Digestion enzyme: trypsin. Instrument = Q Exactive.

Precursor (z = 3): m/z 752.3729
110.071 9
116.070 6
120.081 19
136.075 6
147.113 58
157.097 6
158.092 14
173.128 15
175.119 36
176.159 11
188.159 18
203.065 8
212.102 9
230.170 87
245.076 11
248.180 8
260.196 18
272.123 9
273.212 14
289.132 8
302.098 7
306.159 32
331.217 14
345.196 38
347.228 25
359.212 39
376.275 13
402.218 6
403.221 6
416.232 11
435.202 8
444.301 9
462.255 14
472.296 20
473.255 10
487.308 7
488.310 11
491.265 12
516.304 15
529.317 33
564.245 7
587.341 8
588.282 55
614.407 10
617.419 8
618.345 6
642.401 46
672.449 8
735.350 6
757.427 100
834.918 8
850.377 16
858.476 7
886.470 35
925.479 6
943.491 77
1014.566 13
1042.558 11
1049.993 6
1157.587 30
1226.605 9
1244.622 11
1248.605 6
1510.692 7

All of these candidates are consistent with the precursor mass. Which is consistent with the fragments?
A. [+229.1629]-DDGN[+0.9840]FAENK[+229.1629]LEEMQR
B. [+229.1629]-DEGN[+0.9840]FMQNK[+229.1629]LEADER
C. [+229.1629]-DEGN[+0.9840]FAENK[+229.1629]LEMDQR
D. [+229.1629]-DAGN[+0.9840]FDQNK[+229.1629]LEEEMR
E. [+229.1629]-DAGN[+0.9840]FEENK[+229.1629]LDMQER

D = [+229.1629]-DAGN[+0.9840]FDQNK[+229.1629]LEEEMR. The number of matched b and y ions is 3 for A, 2 for B, 2 for C, 10 for D and 6 for E.

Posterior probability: 0.99
Identified fragments: 120.081 imm. F, 158.092 y1-NH3, 175.119 y1, 230.170 tag ion, 289.132 y2-NH3, 306.159 y2, 345.196 b1, 416.232 b2, 435.202 y3, 473.255 b3, 564.245 y4, 588.282 b4, 735.350 b5, 850.377 b6